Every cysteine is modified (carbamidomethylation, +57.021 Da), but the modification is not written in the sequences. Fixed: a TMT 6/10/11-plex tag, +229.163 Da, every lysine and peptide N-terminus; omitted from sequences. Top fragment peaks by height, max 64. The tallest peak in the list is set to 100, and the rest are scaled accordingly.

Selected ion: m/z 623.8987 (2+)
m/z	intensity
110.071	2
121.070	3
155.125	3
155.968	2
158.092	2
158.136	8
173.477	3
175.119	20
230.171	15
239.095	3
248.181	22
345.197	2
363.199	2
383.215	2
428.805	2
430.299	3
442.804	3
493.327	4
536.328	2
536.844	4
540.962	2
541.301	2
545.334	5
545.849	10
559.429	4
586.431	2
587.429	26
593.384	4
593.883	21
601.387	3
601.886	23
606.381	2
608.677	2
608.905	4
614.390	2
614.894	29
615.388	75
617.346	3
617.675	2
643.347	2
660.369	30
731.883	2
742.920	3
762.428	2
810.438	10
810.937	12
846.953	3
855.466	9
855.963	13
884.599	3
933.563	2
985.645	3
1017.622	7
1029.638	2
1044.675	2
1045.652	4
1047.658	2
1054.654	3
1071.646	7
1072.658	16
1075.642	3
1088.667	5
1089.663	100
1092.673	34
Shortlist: {"KPTVTSR": 0.55}
Labelled peaks:
* 615.388 = parent-NH3 2+
* 660.369 = y6
* 614.894 = parent-H2O 2+
* 587.429 = b1
* 175.119 = y1
* 230.171 = whole tag
* 559.429 = a1
* 536.844 = b6 2+
* 493.327 = b5 2+
* 884.599 = b4
* 985.645 = b5
* 442.804 = b4 2+
* 643.347 = y6-NH3
* 158.092 = y1-NH3
* 363.199 = y3

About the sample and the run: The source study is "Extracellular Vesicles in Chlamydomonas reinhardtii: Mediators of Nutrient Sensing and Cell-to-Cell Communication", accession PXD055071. The sample derives from Chlamydomonas reinhardtii. Recorded for this sample: material: extracellular vesicles from culture medium. Digested with trypsin. Instrument: Orbitrap Fusion, HCD.